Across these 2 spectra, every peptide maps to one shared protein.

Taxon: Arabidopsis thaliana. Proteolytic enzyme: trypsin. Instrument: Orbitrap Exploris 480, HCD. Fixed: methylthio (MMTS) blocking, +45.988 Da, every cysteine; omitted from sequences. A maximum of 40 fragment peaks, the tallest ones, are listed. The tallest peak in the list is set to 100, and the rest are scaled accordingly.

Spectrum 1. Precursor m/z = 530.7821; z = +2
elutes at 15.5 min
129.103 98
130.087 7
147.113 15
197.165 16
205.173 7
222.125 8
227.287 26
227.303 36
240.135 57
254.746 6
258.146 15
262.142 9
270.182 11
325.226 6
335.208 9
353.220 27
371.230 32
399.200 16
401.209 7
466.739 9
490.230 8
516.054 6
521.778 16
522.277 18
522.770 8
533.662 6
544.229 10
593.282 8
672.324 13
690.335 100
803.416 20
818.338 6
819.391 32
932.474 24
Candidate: EKLPGHHDK
Confidence: 99%
Peak annotations:
  129.103 y1-H2O
  130.087 y1-NH3
  147.113 y1
  240.135 b2-H2O
  258.146 b2
  262.142 y2
  353.220 b3-H2O
  371.230 b3
  399.200 y3
  521.778 p-H2O++
  522.277 p-H2O++ iso1
  544.229 int. PGHHD
  593.282 y5
  672.324 y6-H2O
  690.335 y6
  803.416 y7

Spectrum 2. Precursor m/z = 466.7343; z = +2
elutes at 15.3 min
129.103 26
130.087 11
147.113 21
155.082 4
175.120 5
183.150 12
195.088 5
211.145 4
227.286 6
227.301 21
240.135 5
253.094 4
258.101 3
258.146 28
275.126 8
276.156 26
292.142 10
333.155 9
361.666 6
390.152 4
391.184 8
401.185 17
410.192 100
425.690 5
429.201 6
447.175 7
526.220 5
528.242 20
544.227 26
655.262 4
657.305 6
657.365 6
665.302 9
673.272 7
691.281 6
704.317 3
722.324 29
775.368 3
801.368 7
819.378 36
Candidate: LPGHHDEK
Confidence: 99%
Peak annotations:
  129.103 y1-H2O
  130.087 y1-NH3
  147.113 y1
  155.082 int. PG
  183.150 a2
  195.088 int. GH
  211.145 b2
  253.094 int. HD
  258.146 y2-H2O
  275.126 int. HH
  276.156 y2
  292.142 int. PGH
  333.155 y5++
  361.666 y6++
  390.152 int. HHD
  391.184 y3
  401.185 y7-H2O++
  410.192 y7++
  429.201 int. PGHH
  447.175 int. GHHD
  528.242 y4
  544.227 int. PGHHD
  665.302 y5
  673.272 int. PGHHDE
  704.317 y6-H2O
  722.324 y6
  801.368 y7-H2O
  819.378 y7

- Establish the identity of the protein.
  Dehydrin COR47 (COR47, P31168).

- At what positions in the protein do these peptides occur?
  EKLPGHHDK (145-153), LPGHHDEK (194-201).

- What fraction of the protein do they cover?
  17 of 265 amino acid residues (6%).